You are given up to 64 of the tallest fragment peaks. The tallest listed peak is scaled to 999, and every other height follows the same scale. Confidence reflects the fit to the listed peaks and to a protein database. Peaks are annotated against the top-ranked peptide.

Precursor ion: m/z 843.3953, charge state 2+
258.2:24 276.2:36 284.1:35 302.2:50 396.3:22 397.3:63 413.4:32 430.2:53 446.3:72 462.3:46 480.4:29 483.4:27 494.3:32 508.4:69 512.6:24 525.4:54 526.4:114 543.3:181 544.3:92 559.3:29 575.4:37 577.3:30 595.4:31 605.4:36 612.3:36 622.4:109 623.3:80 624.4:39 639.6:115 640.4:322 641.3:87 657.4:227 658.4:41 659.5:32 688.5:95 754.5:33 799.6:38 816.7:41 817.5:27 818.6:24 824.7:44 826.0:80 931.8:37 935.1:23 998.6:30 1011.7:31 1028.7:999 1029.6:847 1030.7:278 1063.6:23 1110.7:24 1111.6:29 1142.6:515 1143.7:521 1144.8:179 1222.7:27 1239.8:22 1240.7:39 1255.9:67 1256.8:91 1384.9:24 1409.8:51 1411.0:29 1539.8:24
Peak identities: 258.2 y2-H2O | 276.2 y2 | 284.1 b3-H2O | 302.2 b3 | 413.4 b4-NH3 | 430.2 b4 | 446.3 y4 | 525.4 b5-H2O | 526.4 b5-NH3 | 543.3 b5 | 575.4 y5 | 640.4 b6-NH3 | 641.3 b6-NH3 M+1 | 657.4 b6 | 658.4 b6 M+1 | 688.5 y6 | 754.5 b7 | 799.6 y7-H2O | 998.6 b9 | 1011.7 y9-H2O | 1029.6 y9 | 1030.7 y9 M+1 | 1111.6 b10 | 1143.7 y10 | 1144.8 y10 M+1 | 1222.7 b11-H2O | 1240.7 b11 | 1256.8 y11 | 1384.9 y12 | 1539.8 b14
Proposed peptides:
#1 N(deam)GEQLNPDQ(deam)LEAVEK | low
#2 N(deam)GEQLN(deam)PDQLEAVEK | very low
The peaks do not settle the modification site.
Species: Rattus norvegicus

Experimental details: Origin (species): Rattus norvegicus. Sample conditions: strain: CHO; material: cells; genotype: stable expression of RNG140-GFP; treatment: anti-GFP immunoprecipitation; extract: immunoprecipitate, in-gel trypsin digest. Proteins were subjected to digestion with trypsin. Recorded on LTQ Orbitrap Elite. Fragment m/z values are accurate only to about 0.5.